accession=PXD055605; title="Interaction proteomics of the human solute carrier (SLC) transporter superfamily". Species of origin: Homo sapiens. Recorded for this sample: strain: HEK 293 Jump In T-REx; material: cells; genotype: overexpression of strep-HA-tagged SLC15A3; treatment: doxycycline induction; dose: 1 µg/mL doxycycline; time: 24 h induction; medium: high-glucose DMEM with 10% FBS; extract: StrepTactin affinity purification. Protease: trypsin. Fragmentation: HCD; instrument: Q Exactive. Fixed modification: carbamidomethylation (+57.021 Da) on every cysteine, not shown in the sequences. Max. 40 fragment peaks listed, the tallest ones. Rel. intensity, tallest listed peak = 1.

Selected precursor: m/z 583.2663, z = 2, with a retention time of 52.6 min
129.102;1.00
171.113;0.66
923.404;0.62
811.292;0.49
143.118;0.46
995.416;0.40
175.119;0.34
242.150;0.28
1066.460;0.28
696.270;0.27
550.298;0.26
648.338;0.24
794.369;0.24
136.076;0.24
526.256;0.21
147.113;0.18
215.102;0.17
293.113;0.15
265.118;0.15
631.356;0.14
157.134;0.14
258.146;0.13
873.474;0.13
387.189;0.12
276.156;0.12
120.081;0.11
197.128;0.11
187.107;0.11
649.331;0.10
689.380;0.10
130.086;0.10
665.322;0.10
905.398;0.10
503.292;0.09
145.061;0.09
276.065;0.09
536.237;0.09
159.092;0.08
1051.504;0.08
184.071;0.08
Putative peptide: VAALDCMEEK (high, 99%)
Formula: C47H80N12O18S2 | Theoretical neutral mass: 1164.5155 Da | Share of listed intensity explained: 53% | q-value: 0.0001 | From protein: Sulfhydryl oxidase 2 (QSOX2, Q6ZRP7) | Taxon: Homo sapiens | Measured neutral mass: 1164.518 Da
Labelled peaks: 129.102 = y1-H2O | 130.086 = y1-NH3 | 143.118 = a2 | 147.113 = y1 | 171.113 = b2 | 242.150 = b3 | 258.146 = y2-H2O | 276.065 = int DC | 276.156 = y2 | 387.189 = y3-H2O | 536.237 = y4 | 696.270 = y5 | 811.292 = y6 | 995.416 = y8 | 1066.460 = y9
Likely interfering peptide: IKEEDFIDR, charge 2, m/z 582.80; its peaks: 175.119 = y1 | 550.298 = y4 | 665.322 = y5 | 794.369 = y6 | 923.404 = y7 | 1051.504 = y8